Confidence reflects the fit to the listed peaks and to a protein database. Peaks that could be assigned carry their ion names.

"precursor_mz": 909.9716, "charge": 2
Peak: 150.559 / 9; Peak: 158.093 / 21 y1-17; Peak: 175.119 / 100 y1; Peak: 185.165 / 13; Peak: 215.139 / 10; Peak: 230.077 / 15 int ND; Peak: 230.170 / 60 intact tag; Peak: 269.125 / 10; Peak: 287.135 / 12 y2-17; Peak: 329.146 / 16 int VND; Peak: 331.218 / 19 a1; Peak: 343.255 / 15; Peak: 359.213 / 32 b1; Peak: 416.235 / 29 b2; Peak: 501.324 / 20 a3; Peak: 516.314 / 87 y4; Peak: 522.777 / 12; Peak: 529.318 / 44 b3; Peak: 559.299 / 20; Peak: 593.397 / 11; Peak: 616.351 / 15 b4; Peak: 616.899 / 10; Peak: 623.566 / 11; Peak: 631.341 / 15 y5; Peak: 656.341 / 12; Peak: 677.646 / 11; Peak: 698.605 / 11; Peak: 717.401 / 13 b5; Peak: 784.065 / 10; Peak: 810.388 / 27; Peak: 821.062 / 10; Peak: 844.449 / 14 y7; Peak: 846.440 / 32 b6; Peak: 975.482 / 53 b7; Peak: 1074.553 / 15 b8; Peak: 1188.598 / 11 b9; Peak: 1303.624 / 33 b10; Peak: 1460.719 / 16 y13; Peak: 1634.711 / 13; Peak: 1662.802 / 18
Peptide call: [TMT6plex]-EGLSTEEVNDVLER - very high
Modified residues: a TMT 6/10/11-plex tag on the N-terminus
Monoisotopic mass: 1817.9210 Da
Share of listed intensity explained: 74%
Protein match: Utrophin (Utrn, E9Q6R7)
Species: Mus musculus
Precursor neutral mass: 1817.929 Da

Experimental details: Sample organism: Mus musculus. Conditions of this sample: material: spinal cord, Triton X-100 insoluble fraction; extract: 0.5% Triton X-100 insoluble fraction. Cleaved with trypsin. Run on Orbitrap Fusion Lumos.